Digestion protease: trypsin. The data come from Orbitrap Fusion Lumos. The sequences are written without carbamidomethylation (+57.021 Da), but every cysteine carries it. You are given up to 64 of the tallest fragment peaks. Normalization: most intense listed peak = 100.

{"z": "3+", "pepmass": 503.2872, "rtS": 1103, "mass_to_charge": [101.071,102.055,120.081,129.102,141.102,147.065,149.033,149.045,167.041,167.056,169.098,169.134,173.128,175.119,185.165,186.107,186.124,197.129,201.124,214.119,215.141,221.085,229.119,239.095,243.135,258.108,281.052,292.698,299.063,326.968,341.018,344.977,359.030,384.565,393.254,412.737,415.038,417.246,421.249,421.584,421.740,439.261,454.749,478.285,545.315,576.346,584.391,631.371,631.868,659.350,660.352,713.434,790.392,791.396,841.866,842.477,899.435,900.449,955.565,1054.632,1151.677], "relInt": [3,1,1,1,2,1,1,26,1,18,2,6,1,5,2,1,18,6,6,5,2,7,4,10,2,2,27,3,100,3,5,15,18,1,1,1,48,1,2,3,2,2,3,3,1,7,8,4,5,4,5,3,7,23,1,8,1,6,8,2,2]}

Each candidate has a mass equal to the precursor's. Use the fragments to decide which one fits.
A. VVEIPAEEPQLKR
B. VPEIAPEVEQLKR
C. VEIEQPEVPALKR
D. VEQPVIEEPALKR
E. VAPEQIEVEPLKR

Choice D, VEQPVIEEPALKR. Counting the matched b and y ions gives 1 for A, 3 for B, 4 for C, 12 for D and 1 for E.

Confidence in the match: near certain
Interpreted peaks:
- Imm-Q, 101.071
- Imm-E, 102.055
- y1, 175.119
- a2, 201.124
- b2, 229.119
- y5++, 292.698
- y10+++, 384.565
- y7-H2O++, 412.737
- y7++, 421.740
- y8++, 478.285
- y10++, 576.346
- y5, 584.391
- y11-H2O++, 631.371
- y11-NH3++, 631.868
- y6, 713.434
- y7, 842.477
- y8, 955.565
- y9, 1054.632
- y10, 1151.677